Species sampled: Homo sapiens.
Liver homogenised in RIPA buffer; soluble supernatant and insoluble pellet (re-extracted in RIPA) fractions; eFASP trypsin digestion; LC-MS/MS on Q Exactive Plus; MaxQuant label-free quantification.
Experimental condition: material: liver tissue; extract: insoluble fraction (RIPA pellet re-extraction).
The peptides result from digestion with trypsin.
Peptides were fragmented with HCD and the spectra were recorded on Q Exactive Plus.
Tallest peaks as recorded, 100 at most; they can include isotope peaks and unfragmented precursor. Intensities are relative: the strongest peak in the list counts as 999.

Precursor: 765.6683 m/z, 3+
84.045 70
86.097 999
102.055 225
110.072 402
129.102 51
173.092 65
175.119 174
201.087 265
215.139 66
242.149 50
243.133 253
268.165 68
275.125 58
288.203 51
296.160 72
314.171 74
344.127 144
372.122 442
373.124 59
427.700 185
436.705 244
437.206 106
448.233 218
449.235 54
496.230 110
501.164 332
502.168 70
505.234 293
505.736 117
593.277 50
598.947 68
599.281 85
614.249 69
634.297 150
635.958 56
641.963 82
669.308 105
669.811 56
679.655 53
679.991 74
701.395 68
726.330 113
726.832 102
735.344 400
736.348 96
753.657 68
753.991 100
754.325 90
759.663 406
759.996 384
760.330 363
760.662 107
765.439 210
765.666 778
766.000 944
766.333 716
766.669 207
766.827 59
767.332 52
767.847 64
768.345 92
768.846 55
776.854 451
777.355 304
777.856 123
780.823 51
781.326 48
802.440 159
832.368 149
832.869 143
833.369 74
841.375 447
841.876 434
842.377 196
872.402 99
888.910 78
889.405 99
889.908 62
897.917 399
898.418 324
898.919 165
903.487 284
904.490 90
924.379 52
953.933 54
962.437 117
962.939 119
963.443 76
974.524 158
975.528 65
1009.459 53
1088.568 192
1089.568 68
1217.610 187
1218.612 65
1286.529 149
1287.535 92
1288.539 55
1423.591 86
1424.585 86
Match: C(pyrocam)DLELETNGRDHHTADLC(cam)R - more likely than not
Neutral mass: 2293.983 Da
Peak identities:
y1 175.119
y3 448.233
y5 634.297
y6 735.344
y7 872.402
y7^2 436.705
y8 1009.459
y8^2 505.234
y11^2 669.308
y12^2 726.330
y13^2 776.854
y14^2 841.375
y15^2 897.917
y16^2 962.437
y16^3 641.963
y17^3 679.655
b3 372.122
b4 501.164
b5 614.249
b11 1286.529
b12 1423.591
b13^2 780.823
b16^2 924.379
y7-H2O^2 427.700
y8-H2O^2 496.230
y13-H2O^2 767.847
y13-NH3^2 768.345
y14-H2O^2 832.368
y15-H2O^2 888.910
y15-NH3^2 889.405
y16-NH3^2 953.933
a3 344.127
parent-H2O^3 759.663
parent^3 765.666
internal TA 173.092
internal LE-CO 215.139
internal LE 243.133
internal HH 275.125
Imm-E-H2O 84.045
Imm-L/I 86.097
Imm-E 102.055
Imm-H 110.072
b3 M+1 373.124
y7^2 M+1 437.206
y3 M+1 449.235
b4 M+1 502.168
y8^2 M+1 505.736
y11^2 M+1 669.811
y17^3 M+1 679.991
y12^2 M+1 726.832
y6 M+1 736.348
parent-H2O^3 M+1 759.996
parent-H2O^3 M+2 760.330
parent-H2O^3 M+3 760.662
parent^3 M+1 766.000
parent^3 M+2 766.333
parent^3 M+3 766.669
y13-NH3^2 M+1 768.846
y13^2 M+1 777.355
y13^2 M+2 777.856
b13^2 M+1 781.326
y14-H2O^2 M+1 832.869
y14-H2O^2 M+2 833.369
y14^2 M+1 841.876
y14^2 M+2 842.377
y15-NH3^2 M+1 889.908
y15^2 M+1 898.418
y15^2 M+2 898.919
y16^2 M+1 962.939
y16^2 M+2 963.443
b11 M+1 1287.535
b11 M+2 1288.539
b12 M+1 1424.585